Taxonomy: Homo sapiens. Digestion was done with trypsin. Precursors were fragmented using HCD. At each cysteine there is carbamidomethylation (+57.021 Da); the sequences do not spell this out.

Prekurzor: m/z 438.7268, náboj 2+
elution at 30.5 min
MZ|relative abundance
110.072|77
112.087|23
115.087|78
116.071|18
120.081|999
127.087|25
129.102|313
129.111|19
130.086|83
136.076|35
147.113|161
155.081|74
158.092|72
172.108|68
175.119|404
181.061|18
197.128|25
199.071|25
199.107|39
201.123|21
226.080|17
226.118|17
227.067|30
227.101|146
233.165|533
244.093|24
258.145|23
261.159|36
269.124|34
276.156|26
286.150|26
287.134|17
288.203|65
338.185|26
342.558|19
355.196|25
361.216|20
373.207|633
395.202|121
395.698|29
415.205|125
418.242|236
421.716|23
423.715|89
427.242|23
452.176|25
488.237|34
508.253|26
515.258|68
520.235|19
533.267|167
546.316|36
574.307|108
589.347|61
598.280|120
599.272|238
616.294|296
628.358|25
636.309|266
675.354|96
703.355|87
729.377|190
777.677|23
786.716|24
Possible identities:
#1 FIQDPEK (99%)
Modifications: none | Calculated monoisotopic mass: 875.4389 Da | Mass error: +0.2 ppm | Intensity explained: 57% | Backbone bonds with an ion: 6 of 6 | From protein: E3 ubiquitin-protein ligase UBR2 (UBR2, Q8IWV8) | Residues: 1143-1149 | Residues the ladder does not order: none
Marked peaks: 147.113 is y1, 276.156 is y2, 373.207 is y3, 488.237 is y4, 616.294 is y5, 729.377 is y6, 261.159 is b2, 129.102 is y1-H2O, 130.086 is y1-NH3, 258.145 is y2-H2O, 355.196 is y3-H2O, 598.280 is y5-H2O, 599.272 is y5-NH3, 233.165 is a2, 199.107 is internal-PE-CO, 227.101 is internal-PE, 244.093 is internal-QD, 120.081 is imm F